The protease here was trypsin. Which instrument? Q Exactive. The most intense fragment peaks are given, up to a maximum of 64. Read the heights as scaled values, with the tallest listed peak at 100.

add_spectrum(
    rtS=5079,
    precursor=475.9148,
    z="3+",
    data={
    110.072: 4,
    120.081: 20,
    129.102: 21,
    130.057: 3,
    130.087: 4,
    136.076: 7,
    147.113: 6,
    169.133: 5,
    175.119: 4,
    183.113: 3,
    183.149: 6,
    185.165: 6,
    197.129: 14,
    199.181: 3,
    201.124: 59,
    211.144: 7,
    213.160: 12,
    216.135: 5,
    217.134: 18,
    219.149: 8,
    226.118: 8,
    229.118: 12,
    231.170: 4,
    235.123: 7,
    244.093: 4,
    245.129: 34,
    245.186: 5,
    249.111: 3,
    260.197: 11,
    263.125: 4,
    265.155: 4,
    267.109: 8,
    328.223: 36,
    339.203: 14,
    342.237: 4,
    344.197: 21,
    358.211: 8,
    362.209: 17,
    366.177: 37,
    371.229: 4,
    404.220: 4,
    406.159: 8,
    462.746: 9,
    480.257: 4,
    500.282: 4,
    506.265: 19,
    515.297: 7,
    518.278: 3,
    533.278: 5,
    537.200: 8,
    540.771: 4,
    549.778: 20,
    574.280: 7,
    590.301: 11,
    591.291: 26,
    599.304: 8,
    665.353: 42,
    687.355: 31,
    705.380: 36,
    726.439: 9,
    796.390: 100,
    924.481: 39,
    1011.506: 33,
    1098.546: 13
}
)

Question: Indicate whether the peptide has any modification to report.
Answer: The answer is no.

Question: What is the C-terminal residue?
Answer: Lysine (K)

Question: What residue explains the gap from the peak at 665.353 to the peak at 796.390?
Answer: The observed gap, 131.037, agrees with the residue mass of methionine (M), 131.040.

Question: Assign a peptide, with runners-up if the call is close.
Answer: DLVSSKMFEELK
P(correct): 0.99

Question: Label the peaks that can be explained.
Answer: [(120.081, "imm(F)"), (129.102, "y1-H2O"), (130.087, "y1-NH3"), (147.113, "y1"), (185.165, "int LV-CO"), (201.124, "a2"), (213.160, "int LV"), (216.135, "int SK"), (229.118, "b2"), (260.197, "y2"), (371.229, "y3-H2O"), (406.159, "int FEE"), (462.746, "y7²⁺"), (506.265, "y8²⁺"), (518.278, "y4"), (537.200, "int MFEE"), (540.771, "y9-H2O²⁺"), (549.778, "y9²⁺"), (590.301, "y10-H2O²⁺"), (599.304, "y10²⁺"), (665.353, "y5"), (796.390, "y6"), (924.481, "y7"), (1011.506, "y8"), (1098.546, "y9")]

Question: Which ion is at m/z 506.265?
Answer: The signal at m/z 506.265 is annotated y8²⁺: the last 8 residues (SKMFEELK), charge 2+.

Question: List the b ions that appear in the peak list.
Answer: b2.